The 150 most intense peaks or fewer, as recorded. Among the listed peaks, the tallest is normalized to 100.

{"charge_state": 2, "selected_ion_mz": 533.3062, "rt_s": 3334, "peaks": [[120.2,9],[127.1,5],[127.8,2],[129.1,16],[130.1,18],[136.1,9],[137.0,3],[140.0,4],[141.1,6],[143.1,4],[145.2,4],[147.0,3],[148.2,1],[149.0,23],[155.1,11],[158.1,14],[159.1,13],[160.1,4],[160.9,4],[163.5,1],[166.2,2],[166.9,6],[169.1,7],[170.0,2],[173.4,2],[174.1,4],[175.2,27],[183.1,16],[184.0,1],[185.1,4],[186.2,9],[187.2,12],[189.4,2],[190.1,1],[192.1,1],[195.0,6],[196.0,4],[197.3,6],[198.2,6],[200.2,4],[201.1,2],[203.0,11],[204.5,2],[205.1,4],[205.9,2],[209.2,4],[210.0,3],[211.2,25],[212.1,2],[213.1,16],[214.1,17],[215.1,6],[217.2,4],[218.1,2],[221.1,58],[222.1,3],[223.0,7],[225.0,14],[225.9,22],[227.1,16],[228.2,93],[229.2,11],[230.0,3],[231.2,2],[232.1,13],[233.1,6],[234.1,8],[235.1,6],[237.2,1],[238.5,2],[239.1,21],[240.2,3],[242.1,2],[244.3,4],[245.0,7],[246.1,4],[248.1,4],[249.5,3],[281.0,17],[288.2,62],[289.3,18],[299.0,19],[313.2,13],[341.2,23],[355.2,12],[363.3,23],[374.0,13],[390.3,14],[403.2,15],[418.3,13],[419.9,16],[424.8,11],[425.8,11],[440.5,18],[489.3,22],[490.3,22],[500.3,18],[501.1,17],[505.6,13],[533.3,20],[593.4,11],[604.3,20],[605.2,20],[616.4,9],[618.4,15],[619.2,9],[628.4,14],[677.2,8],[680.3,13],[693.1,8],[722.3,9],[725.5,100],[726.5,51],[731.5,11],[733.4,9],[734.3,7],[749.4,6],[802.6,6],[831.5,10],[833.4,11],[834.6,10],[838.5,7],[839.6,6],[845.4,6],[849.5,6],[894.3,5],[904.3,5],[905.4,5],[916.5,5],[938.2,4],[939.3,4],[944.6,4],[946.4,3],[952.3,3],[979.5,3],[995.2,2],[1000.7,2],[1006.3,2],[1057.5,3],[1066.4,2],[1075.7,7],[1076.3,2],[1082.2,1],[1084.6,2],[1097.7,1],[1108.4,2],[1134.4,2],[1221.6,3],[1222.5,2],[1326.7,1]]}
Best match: LNIPQPDLR, confident, 99%
Molecular formula: C47H80N14O14; Precursor mass error: +0.0 ppm; Matched intensity: 33%; Cleavages seen: 7 of 8; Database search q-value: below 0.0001; Organism: Mycolicibacterium smegmatis; Neutral mass: 1064.598 Da; Order not fixed by the main ion series: L1-N2
Annotated peaks: 158.1 y1-NH3, 175.2 y1, 200.2 a2, 211.2 b2-NH3, 228.2 b2, 288.2 y2, 313.2 a3, 341.2 b3, 363.3 y6^2, 403.2 y3, 419.9 y7^2, 500.3 y4, 628.4 y5, 725.5 y6, 726.5 y6+i, 838.5 y7

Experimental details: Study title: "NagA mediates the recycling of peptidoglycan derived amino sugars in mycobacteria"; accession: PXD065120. Organism of origin: Mycolicibacterium smegmatis. The sample: material: whole cells; medium: Middlebrook 7H9; time: mid-exponential phase (OD600 0.8); genotype: wild type. For digestion, trypsin was used. The spectra were recorded on Orbitrap Fusion. MS2 resolution: low (0.5 m/z tolerance).